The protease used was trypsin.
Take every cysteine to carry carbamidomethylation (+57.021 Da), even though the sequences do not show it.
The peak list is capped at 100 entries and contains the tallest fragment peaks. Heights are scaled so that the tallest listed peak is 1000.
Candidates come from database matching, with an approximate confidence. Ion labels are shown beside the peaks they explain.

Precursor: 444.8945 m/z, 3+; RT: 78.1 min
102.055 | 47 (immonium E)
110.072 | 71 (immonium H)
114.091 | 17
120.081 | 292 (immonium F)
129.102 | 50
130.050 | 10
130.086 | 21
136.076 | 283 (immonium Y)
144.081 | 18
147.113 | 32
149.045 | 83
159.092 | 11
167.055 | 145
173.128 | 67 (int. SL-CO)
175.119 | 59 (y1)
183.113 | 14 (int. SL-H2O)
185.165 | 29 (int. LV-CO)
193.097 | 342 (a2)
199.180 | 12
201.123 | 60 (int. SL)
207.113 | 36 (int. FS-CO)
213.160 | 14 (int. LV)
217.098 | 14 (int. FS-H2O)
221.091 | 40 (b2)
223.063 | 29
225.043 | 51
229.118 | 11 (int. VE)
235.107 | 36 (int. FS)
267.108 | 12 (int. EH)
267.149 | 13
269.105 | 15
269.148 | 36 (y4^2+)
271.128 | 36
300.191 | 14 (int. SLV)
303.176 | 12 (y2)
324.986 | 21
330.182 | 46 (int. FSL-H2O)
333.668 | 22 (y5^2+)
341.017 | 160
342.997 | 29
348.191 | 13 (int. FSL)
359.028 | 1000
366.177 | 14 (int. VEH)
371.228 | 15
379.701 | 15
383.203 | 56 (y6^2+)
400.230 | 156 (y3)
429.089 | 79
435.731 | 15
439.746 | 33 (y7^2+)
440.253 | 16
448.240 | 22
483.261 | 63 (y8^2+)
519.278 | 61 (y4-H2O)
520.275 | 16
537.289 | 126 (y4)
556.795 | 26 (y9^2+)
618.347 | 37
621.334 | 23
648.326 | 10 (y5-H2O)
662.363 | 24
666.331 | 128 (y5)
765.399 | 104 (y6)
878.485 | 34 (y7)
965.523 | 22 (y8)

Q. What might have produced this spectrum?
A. {"GYFSLVEHPQR": 0.99}

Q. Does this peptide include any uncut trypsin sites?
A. Missed sites: 0.

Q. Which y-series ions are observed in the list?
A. y1, y2, y3, y4, y5, y6, y7, y8 and y9.

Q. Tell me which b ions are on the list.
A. b2.